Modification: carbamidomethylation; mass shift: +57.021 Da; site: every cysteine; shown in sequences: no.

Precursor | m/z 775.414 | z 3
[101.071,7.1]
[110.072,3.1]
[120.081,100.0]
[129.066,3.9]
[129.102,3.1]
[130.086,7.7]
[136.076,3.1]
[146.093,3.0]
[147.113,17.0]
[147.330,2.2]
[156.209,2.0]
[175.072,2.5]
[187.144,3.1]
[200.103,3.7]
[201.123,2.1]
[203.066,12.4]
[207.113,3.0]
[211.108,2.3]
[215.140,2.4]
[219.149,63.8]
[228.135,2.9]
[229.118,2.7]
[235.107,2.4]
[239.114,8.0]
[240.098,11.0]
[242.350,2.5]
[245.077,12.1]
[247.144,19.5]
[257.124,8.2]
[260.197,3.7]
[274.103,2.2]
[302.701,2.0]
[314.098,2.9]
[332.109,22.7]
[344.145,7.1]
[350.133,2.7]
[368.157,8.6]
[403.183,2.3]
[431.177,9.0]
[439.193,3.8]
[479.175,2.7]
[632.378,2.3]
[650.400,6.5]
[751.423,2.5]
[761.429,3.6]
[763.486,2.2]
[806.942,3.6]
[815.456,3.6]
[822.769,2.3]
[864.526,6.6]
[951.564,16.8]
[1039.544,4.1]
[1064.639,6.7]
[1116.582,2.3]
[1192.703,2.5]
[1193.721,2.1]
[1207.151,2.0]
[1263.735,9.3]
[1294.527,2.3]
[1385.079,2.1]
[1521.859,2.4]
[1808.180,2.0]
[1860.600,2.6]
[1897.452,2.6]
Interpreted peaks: y1+ (147.11), y2+ (260.20), y5+ (650.40), y6+ (763.49), y7+ (864.53), y8+ (951.56), y9+ (1064.64), y10+ (1192.70), y11+ (1263.74), y11++ (632.38), y18++ (1039.54), b2+ (247.14), y1-H2O+ (129.10), y1-NH3+ (130.09), y13-H2O++ (751.42), y14-H2O++ (815.46), a2+ (219.15), SD-CO internal (175.07), TI-CO internal (187.14), QA internal (200.10), LS internal (201.12), SD internal (203.07), FS-CO internal (207.11), EV-H2O internal (211.11), TI internal (215.14), VQ internal (228.14), EV internal (229.12), FS internal (235.11), DE internal (245.08), QQ internal (257.12), SDE-H2O internal (314.10), SDE internal (332.11), DEV internal (344.15), FSD internal (350.13), SDEV internal (431.18), FSDE internal (479.18), Imm-Q (101.07), Imm-F (120.08)
Peptide call: VFSDEVQQQAQLSTIRSFLK (high)
Formula: C103H166N28O33
Calculated monoisotopic mass: 2323.2172 Da
Explained intensity: 82%
Cleavages seen: 10 of 19
From protein: Eukaryotic translation initiation factor 3 subunit L (Eif3l, Q8QZY1)
Location: 446-465
Observed mass: 2323.220 Da

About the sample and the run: The sample material stems from Mus musculus. The enzyme used for digestion was trypsin. Fragmented by HCD.